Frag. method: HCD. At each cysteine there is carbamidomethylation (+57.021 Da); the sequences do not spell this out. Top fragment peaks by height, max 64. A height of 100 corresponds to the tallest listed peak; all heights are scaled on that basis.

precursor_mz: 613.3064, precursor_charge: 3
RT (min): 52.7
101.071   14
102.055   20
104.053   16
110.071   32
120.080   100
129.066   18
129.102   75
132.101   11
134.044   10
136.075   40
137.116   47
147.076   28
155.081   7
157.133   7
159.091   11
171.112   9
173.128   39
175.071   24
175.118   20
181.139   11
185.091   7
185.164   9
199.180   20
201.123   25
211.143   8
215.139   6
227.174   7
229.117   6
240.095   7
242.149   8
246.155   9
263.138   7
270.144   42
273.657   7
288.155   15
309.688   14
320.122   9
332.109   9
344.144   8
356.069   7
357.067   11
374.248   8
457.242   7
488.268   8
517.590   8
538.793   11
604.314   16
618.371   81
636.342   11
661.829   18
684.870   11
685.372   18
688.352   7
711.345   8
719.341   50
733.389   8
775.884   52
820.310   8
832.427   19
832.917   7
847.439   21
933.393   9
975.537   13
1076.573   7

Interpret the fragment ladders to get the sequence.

Charge 3+ and m/z 613.3064 put the neutral mass of the precursor at 1836.897 Da.

Reading the y ions from the C-terminus, with water plus a proton (19.018) as the start:
y1 175.118: +156.100 = R
y2 246.155: +71.037 = A
y3 374.248: +128.093 = K
y5 618.371: +244.123 = possibly F + P, or L/I + M (order not shown)
y6 733.389: +115.018 = D
y7 847.439: +114.050 = N
y8 975.537: +128.098 = K
y9 1076.573: +101.036 = T
What remains between the final y ion and the whole peptide (MH+)? 761.33 = a gap of unknown composition

b-ion series, N-terminus onward, starting at 1.007 (a proton):
b2 175.071: +174.064 = perhaps S + S
b3 288.155: +113.084 = L/I

Across the two ladders, b 288.155 to the complement of y 1076.573: 474.18 = a gap of unknown composition

Combined: [174.064]L[474.18]TKND[244.123]KAR. These steps give only the mass of each gap. Read L as L or I.

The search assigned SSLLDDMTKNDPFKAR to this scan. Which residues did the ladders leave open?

- SS: calculated 174.064, observed 174.064
- LDDM: calculated 474.178, observed 474.18
- PF: calculated 244.121, observed 244.123
Peptide mass: 1836.904 Da (calculated).

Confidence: very strong
Ions assigned: {"immonium M": 104.053, "immonium F": 120.080, "a2+": 147.076, "internal SL-CO": 173.128, "b2+": 175.071, "y1+": 175.118, "internal LL-CO": 199.180, "internal SL": 201.123, "internal LL": 227.174, "internal LD": 229.117, "y2+": 246.155, "b3-H2O+": 270.144, "b3+": 288.155, "y5++": 309.688, "internal LDD": 344.144, "y3+": 374.248, "y8++": 488.268, "y13+++": 517.590, "y9++": 538.793, "y10++": 604.314, "y5+": 618.371, "y11++": 661.829, "y12++": 719.341, "y6+": 733.389, "y13++": 775.884, "y14++": 832.427, "y7+": 847.439, "y8+": 975.537, "y9+": 1076.573}